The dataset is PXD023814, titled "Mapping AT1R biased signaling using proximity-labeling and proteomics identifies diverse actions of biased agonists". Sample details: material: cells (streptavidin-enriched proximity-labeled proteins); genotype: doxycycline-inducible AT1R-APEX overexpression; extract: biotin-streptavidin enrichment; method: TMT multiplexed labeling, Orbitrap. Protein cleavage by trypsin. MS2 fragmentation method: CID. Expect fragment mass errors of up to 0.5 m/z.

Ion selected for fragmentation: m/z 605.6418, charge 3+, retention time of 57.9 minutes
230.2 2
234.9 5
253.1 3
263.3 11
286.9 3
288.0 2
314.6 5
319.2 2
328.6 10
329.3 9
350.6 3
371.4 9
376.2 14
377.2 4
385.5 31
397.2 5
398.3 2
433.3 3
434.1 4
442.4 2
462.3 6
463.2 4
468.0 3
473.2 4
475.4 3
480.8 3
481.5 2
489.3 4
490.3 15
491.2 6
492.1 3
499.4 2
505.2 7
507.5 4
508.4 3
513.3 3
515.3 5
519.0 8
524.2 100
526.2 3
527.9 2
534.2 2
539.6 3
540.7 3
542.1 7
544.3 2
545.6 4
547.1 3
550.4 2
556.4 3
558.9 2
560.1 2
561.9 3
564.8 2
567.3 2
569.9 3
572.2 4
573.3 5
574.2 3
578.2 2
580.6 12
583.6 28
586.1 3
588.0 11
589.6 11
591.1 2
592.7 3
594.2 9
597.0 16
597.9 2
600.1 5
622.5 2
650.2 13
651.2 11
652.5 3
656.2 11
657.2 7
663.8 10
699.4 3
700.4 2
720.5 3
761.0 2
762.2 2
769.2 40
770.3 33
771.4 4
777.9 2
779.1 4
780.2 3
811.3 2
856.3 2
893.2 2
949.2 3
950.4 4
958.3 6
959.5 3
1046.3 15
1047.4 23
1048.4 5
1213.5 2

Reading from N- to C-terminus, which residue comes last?
Tyrosine, written Y.

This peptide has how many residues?
Peptide length = 14 residues.

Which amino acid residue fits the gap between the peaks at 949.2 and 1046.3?
A residue mass of 97.1, that of proline (P), matches the observed gap of 97.1.

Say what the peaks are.
650.2,y5
779.1,y6
949.2,y8
1046.3,y9
524.2,y9(2+)
580.6,y10(2+)
468.0,b2
263.3,b3(2+)
656.2,b4
328.6,b4(2+)
769.2,b5
385.5,b5(2+)
519.0,b8(2+)
583.6,b9(2+)
376.2,b5-18(2+)

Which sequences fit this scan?
[+229.1629]-THGMLPGLEPFSHY (confident)

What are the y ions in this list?
y5, y6, y8, y9 and y10.